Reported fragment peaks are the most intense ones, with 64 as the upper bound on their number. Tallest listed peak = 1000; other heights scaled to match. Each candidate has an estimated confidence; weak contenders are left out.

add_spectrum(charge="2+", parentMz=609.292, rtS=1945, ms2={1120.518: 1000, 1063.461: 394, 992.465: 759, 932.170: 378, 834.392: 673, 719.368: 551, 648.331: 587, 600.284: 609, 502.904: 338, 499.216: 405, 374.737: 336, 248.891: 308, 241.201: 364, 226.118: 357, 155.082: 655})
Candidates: {"PGAGTDASGQQTK": 0.99}
Elemental formula: C48H80N16O21; Explained intensity: 73%; Backbone bonds with an ion: 6 of 12; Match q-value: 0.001; Protein's organism: Eubacterium maltosivorans; Observed mass: 1216.569 Da; Cleavage: one end was not made by the enzyme; Residues whose order the peaks leave open: G4-T5, S8-K13
Peaks accounted for:
b2	155.08
b3	226.12
b6	499.22
parent-H2O(2+)	600.28
y6	648.33
y7	719.37
y8	834.39
y10	992.47
y12	1120.52

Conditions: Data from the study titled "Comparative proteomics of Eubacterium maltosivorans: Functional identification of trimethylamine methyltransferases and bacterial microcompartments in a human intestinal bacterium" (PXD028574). The biological material was derived from Eubacterium maltosivorans. Recorded for this sample: material: cells; medium: basal medium with 2.5 g/L peptone and 2.5 g/L yeast extract; treatment: betaine; dose: 20 mM; time: late exponential phase. Digestion enzyme: trypsin. The instrument in this experiment was Orbitrap Exploris 480; ions were fragmented by HCD.